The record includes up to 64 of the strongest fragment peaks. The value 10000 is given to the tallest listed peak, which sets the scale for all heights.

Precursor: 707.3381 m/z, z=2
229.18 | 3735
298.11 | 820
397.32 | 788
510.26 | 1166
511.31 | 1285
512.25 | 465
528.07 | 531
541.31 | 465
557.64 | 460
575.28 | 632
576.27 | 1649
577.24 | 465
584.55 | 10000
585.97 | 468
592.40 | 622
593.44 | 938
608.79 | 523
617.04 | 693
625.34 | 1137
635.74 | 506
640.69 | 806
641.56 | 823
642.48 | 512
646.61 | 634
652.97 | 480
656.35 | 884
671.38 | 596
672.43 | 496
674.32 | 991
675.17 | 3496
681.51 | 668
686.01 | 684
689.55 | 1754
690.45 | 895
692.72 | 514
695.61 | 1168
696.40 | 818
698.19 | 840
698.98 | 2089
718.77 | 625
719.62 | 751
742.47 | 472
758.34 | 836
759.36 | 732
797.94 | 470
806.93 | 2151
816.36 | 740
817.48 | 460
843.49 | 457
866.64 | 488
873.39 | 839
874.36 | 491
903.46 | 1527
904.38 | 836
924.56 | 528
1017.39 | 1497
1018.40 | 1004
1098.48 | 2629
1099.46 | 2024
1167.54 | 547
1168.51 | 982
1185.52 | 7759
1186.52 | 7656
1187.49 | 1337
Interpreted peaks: 1185.52 -> b11+, 229.18 -> y2+, 1098.48 -> y10+, 1099.46 -> y10+ M+1, 903.46 -> b8+, 1017.39 -> b9+, 511.31 -> y5+, 1018.40 -> b9+ M+1, 1168.51 -> b11-NH3+, 656.35 -> b6+, 698.19 -> prec-H2O++, 873.39 -> y8+, 904.38 -> b8+ M+1, 758.34 -> y7+, 298.11 -> b3-H2O+, 397.32 -> y4+, 816.36 -> b7+, 1167.54 -> b11-H2O+, 874.36 -> y8+ M+1, 512.25 -> y5+ M+1, 541.31 -> b5+, 817.48 -> b7+ M+1
Possible sequences:
1) TTLPQDC(cam)SNPAPL, probability 0.99
Modified residues: carbamidomethylation on C7; Formula: C59H96N16O22S; Monoisotopic mass: 1412.6606 Da; Intensity explained: 37%; Cleavages seen: 7 of 12; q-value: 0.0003; Protein: Beta-galactosidase (GLB1, P16278); Protein's organism: Homo sapiens; Order not fixed by the main ion series: T1-L3, P4-Q5, P10-A11, P12-L13

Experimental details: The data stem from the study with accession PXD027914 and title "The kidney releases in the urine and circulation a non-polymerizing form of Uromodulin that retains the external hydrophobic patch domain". organism=Homo sapiens. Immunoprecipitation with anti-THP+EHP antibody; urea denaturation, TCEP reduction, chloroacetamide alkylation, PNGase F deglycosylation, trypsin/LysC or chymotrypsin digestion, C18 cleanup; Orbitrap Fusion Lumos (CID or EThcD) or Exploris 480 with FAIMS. Protease for the digest: chymotrypsin. Ion dissociation was performed by CID. MS2 resolution: low (0.5 m/z tolerance).